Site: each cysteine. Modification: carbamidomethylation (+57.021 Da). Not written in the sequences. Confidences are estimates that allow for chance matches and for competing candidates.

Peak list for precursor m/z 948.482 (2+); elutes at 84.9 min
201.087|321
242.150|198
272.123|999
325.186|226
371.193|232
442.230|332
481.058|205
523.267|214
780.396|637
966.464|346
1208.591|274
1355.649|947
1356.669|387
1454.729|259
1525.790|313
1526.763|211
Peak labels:
523.267 y5
780.396 y7 +KE
966.464 y9 +AD
1208.591 y11 +EI
1355.649 y12 +F
1454.729 y13 +V
201.087 b2 +EA
272.123 b3 +A
371.193 b4 +V
442.230 b5 +A
1356.669 b13-NH3
242.150 internal AAV
Best candidate: EAAVAVFEIADKESGFGR (confidence 99%)
Modified residues: none
Elemental formula: C84H130N22O28
Calculated monoisotopic mass: 1894.9425 Da
Backbone bonds with an ion: 9 of 17

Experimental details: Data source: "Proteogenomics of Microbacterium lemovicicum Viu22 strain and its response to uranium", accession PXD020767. Organism of origin: Microbacterium sp. LEw-1055. Shotgun proteomics of the bacterium Microbacterium lemovicicum Viu22 exposed to 10 µM uranyl nitrate versus an untreated control, sampled at 30 min, 4 h and 24 h. Proteins were identified against a database derived from the strain's complete genome. The sample: strain: Viu22. Protease for the digest: trypsin. Note that the instrument was Q Exactive HF.